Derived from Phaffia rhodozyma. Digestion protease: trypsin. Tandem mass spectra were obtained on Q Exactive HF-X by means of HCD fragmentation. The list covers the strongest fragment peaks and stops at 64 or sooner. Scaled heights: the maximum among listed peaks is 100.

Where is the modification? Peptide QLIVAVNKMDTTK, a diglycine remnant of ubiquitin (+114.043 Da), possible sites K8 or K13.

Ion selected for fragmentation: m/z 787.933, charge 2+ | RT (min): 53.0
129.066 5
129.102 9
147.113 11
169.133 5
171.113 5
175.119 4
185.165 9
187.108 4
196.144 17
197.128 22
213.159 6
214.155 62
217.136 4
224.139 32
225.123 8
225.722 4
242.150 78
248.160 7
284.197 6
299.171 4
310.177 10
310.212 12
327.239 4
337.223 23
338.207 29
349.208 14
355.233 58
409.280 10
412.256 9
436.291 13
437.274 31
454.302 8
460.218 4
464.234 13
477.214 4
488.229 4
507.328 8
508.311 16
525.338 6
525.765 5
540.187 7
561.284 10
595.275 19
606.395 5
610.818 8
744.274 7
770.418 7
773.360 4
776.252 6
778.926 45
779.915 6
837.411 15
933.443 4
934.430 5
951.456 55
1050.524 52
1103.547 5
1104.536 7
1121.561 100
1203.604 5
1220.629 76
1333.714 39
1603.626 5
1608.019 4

Looking at y3 at 349.208, y4 at 464.234 and y5 at 595.275, the match is with K8, not with K13. Site assignment: K8 (QLIVAVNK[GG]MDTTK).

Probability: 0.99
Identified fragments:
mz,ion
129.102,y1-H2O
147.113,y1
171.113,internal-VA
185.165,internal-IV-CO
213.159,internal-IV
214.155,a2
224.139,b2-H2O
225.123,b2-NH3
242.150,b2
248.160,y2
284.197,internal-IVA
327.239,a3
337.223,b3-H2O
338.207,b3-NH3
349.208,y3
355.233,b3
436.291,b4-H2O
437.274,b4-NH3
454.302,b4
464.234,y4
488.229,internal-NK[GG]M
507.328,b5-H2O
508.311,b5-NH3
525.338,b5
525.765,y8++
561.284,y9++
595.275,y5
606.395,b6-H2O
610.818,y10++
778.926,precursor-H2O++
837.411,y6
933.443,y7-H2O
934.430,y7-NH3
951.456,y7
1050.524,y8
1103.547,y9-H2O
1104.536,y9-NH3
1121.561,y9
1203.604,y10-NH3
1220.629,y10
1333.714,y11